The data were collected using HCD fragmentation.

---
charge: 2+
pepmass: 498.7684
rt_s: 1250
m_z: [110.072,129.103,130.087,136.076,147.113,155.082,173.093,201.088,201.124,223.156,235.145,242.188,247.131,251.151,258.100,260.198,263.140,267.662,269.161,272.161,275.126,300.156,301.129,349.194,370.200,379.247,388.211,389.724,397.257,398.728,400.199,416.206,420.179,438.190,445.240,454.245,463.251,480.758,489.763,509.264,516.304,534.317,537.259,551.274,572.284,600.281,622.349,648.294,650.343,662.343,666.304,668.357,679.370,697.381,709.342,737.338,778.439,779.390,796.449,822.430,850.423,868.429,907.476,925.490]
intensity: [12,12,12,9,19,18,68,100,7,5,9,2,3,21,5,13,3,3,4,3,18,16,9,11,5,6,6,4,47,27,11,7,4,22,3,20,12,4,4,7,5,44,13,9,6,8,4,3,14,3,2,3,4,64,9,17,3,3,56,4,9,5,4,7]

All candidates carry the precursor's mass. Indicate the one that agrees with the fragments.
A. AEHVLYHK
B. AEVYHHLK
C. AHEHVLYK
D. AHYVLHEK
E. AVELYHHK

The answer is B. Ion types: b and y; matched: 7 for A, 16 for B, 4 for C, 4 for D and 7 for E.

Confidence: secure, 99%
Fragment assignments: H immonium at 110.07; y1-H2O at 129.10; y1-NH3 at 130.09; Y immonium at 136.08; y1 at 147.11; a2 at 173.09; b2 at 201.09; internal HL-CO at 223.16; internal VY-CO at 235.15; y2-H2O at 242.19; internal HH-CO at 247.13; internal HL at 251.15; y2 at 260.20; internal VY at 263.14; y4^2 at 267.66; a3 at 272.16; internal HH at 275.13; b3 at 300.16; internal YH at 301.13; y5^2 at 349.19; y3-H2O at 379.25; internal HHL at 388.21; y3 at 397.26; y6^2 at 398.73; internal VYH at 400.20; internal YHH at 438.19; y7-H2O^2 at 454.25; y7^2 at 463.25; parent-H2O^2 at 489.76; y4-H2O at 516.30; y4 at 534.32; internal VYHH at 537.26; internal YHHL at 551.27; a5 at 572.28; b5 at 600.28; y5 at 697.38; a6 at 709.34; b6 at 737.34; y6 at 796.45; a7 at 822.43; b7 at 850.42; y7-H2O at 907.48; y7 at 925.49